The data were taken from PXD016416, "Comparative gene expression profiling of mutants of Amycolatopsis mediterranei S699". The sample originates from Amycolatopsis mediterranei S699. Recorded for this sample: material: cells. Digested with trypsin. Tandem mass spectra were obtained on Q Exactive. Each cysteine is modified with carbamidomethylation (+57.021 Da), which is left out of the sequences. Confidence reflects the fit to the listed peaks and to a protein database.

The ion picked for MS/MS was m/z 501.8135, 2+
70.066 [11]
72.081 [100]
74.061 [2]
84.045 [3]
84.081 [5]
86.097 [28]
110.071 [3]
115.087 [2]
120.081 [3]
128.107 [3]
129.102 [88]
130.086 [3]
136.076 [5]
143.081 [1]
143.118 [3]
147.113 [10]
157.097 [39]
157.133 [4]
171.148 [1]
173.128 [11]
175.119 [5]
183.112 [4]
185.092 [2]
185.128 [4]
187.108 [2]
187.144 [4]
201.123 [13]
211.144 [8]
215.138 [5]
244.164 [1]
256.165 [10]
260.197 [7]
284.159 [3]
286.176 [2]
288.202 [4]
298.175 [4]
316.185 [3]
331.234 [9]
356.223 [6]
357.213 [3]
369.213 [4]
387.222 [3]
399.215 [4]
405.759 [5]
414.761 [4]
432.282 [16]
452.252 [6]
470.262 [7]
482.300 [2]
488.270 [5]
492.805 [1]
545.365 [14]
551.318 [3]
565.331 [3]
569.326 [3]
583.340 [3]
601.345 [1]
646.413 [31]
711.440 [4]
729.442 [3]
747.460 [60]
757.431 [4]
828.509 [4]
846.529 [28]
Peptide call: GVVTTITALK
Estimated confidence: very strong, 99%
PTMs: none; Elemental formula: C45H83N11O14; Monoisotopic mass: 1001.6121 Da; Error: +0.3 ppm; Intensity explained: 80%; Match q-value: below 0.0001; Protein match: [acyl-carrier-protein] S-malonyltransferase (RAM_10685, A0A9R0NU48); Position in protein: 268-277; Protein's organism: Amycolatopsis mediterranei; Precursor neutral mass: 1001.612 Da
Peaks accounted for: immonium V 72.081, a_2 129.102, y_7 747.460, b_2 157.097, y_6 646.413, y_8 846.529, immonium L/I 86.097, y_4 432.282, y_5 545.365, internal VT 201.123, internal VT-CO 173.128, y_1 147.113, b_3 256.165, y_3 331.234, y_2 260.197, immonium K-NH3 84.081, internal TI 215.138, internal AL 185.128, internal TTI-H2O 298.175, internal AL-CO 157.133, internal TI-CO 187.144, y_8-H2O 2+ 414.761, internal VT-H2O 183.112, y_1-NH3 130.086, internal TITA 387.222, internal TTI 316.185, b_4 357.213, immonium T 74.061, internal ITA 286.176, parent-H2O 2+ 492.805